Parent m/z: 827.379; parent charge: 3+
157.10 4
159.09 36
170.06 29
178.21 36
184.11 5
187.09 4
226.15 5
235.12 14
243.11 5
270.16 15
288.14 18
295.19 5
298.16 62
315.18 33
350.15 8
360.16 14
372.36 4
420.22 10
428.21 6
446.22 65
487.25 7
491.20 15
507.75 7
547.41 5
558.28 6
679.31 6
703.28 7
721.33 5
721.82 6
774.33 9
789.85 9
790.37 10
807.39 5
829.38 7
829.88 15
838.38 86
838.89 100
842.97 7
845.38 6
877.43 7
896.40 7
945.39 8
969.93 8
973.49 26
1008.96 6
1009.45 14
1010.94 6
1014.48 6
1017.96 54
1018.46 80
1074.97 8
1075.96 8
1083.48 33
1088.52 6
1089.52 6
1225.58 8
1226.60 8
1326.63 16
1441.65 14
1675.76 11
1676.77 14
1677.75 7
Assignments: 159.09: immonium W; 235.12: int. PH; 298.16: b2-17; 315.18: b2; 350.15: int. YW; 360.16: int. PFD; 420.22: y3; 428.21: b3-18; 446.22: b3; 487.25: y7^2+; 491.20: int. MPFD; 703.28: int. PHDTHD; 721.33: y11^2+; 789.85: y12^2+; 829.38: y13-18^2+; 838.38: y13^2+; 838.89: y13^2+ isotope; 973.49: y7; 1008.96: y16-18^2+; 1009.45: y16-17^2+; 1017.96: y16^2+; 1018.46: y16^2+ isotope; 1074.97: y17-17^2+; 1083.48: y17^2+; 1088.52: y8; 1089.52: y8 isotope; 1225.58: y9; 1326.63: y10; 1441.65: y11; 1675.76: y13; 1676.77: y13 isotope
Peptide candidates:
1. WKMPFDPHDTHDSRFYWSK | 0.99
Formula: C116H154N30O30S
Calculated mass: 2479.1168 Da

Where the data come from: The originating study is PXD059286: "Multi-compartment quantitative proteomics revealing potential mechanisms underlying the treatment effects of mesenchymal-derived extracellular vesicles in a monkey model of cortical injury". The sample is from Macaca mulatta. Conditions of this sample: material: depleted plasma; health: cortical injury of primary motor cortex; time: 14 days after injury (before second infusion). Proteins were cut into peptides with trypsin. Data were collected with HCD fragmentation on Orbitrap Fusion Lumos.